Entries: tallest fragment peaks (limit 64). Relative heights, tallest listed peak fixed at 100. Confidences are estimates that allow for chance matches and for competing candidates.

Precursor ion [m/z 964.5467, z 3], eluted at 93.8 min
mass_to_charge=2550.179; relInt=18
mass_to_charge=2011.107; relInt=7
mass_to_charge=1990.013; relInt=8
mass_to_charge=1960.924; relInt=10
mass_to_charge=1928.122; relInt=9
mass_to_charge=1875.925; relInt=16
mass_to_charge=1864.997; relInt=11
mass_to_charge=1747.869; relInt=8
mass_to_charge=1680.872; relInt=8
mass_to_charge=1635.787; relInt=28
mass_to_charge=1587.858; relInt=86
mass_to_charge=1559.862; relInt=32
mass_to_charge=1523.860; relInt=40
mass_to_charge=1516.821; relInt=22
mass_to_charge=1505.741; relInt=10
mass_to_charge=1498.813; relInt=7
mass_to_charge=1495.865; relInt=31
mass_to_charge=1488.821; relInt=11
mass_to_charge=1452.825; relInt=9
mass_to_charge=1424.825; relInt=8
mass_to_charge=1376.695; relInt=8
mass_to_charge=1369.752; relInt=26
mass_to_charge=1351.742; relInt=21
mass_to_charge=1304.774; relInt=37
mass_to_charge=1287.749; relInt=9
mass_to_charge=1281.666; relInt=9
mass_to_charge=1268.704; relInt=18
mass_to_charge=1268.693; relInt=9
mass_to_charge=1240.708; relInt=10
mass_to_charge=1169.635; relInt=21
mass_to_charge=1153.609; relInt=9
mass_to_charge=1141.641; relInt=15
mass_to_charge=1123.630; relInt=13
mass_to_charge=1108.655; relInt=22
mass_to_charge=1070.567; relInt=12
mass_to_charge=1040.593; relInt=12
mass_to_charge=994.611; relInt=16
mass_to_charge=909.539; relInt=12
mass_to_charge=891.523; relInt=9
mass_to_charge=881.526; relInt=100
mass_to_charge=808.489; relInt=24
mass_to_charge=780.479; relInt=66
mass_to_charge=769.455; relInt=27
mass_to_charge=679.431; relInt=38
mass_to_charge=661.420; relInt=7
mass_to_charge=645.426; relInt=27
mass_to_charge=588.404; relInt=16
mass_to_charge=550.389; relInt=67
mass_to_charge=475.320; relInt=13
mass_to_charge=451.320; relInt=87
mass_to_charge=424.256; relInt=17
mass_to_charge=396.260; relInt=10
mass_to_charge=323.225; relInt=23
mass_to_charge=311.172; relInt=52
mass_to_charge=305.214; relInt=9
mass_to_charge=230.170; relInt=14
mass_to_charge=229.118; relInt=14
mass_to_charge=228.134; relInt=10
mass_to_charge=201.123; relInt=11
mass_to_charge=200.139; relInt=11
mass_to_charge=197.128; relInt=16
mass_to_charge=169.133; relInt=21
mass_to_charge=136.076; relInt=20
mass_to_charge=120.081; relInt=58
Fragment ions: 881.526 -> y5; 451.320 -> y1; 1587.858 -> b15; 550.389 -> y2; 780.479 -> y4; 120.081 -> F immonium; 311.172 -> int PVN; 1523.860 -> b15-CH4SO; 679.431 -> y3; 1304.774 -> y9; 1559.862 -> a15; 769.455 -> b7; 1369.752 -> b13; 1108.655 -> y7; 1516.821 -> b14; 169.133 -> int PV-CO; 1351.742 -> b13-H2O; 1169.635 -> b11; 1268.704 -> b12; 424.256 -> int PVNI; 197.128 -> int PV; 994.611 -> y6; 1141.641 -> a11; 229.118 -> b2; 1070.567 -> b10; 201.123 -> a2; 1488.821 -> a14; 200.139 -> int NI-CO; 1240.708 -> a12; 228.134 -> int NI; 305.214 -> intact tag; 1452.825 -> b14-CH4SO; 1287.749 -> y9-NH3; 661.420 -> y3-H2O; 2011.107 -> b19; 1498.813 -> b14-H2O
What it could be:
* VETGILRPGM(ox)VVTFAPVNITTEVK(tmtpro) (confidence 50%)
* VETGILRP(ox)GMVVTFAPVNITTEVK(tmtpro) (confidence 45%)
The peaks do not settle the modification site.

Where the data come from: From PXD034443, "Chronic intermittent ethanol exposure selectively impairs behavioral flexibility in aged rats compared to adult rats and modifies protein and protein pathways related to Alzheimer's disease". The material is from Rattus norvegicus. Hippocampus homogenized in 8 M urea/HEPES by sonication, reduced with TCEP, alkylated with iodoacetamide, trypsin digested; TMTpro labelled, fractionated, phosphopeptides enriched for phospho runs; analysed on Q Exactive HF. The proteins underwent trypsin digestion. Measurements were performed with Q Exactive HF as the instrument.